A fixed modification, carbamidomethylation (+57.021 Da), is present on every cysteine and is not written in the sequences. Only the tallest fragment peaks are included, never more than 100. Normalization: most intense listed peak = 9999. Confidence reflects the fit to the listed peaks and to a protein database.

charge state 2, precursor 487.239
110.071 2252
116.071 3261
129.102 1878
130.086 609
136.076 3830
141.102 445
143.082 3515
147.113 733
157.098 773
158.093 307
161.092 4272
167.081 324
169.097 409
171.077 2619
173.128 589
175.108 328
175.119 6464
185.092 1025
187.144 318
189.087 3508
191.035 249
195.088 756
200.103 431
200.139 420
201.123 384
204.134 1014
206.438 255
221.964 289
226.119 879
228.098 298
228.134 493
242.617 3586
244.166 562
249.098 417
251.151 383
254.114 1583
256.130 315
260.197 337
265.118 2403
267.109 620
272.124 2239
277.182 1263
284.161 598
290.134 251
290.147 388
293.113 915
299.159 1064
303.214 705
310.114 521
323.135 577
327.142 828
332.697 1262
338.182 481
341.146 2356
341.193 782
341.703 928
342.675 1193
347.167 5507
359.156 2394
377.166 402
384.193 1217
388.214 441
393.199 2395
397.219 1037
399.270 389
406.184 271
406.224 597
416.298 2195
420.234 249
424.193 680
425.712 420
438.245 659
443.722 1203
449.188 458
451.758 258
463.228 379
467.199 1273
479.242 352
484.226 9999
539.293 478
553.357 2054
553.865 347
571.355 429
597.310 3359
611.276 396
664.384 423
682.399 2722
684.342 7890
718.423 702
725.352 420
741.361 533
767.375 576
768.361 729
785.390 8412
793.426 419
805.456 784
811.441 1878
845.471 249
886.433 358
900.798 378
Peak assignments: 110.07: imm. H, 158.09: y1-NH3, 161.09: a2, 171.08: b2-H2O, 173.13: int(SI-CO), 175.12: y1, 189.09: b2, 195.09: int(HG), 201.12: int(SI), 242.62: y4^2, 251.15: int(IH), 272.12: b3-H2O, 290.13: b3, 290.15: y2, 299.16: y5^2, 310.11: int(HGD), 338.18: int(SIH), 347.17: y3, 359.16: b4-H2O, 377.17: b4, 384.19: y7-H2O^2, 393.20: y7^2, 443.72: y8^2, 467.20: y4-NH3, 484.23: y4, 597.31: y5, 767.38: y7-H2O, 768.36: y7-NH3, 785.39: y7, 886.43: y8
Interpretation: STTSIHGDR
Reliability: confident, 99%
Other possibilities: -
Formula: C38H64N14O16 | Theoretical neutral mass: 972.4625 Da | Bonds covered: 8 of 8 | Protein match: Probable ATP-dependent RNA helicase DDX4 (DDX4, Q9NQI0) | Precursor neutral mass: 972.463 Da | Order not shown by the fragments: none

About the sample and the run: Derived from Homo sapiens. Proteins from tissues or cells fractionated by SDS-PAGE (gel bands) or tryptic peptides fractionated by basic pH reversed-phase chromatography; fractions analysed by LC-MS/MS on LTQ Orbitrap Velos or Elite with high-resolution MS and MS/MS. Sample details: clinical group: histologically normal; time: adult; material: testis; extract: basic reversed-phase peptide fractionation; method: basic reversed-phase fractionation, LTQ Orbitrap Elite; fraction: 24. For these spectra the fragmentation method was HCD.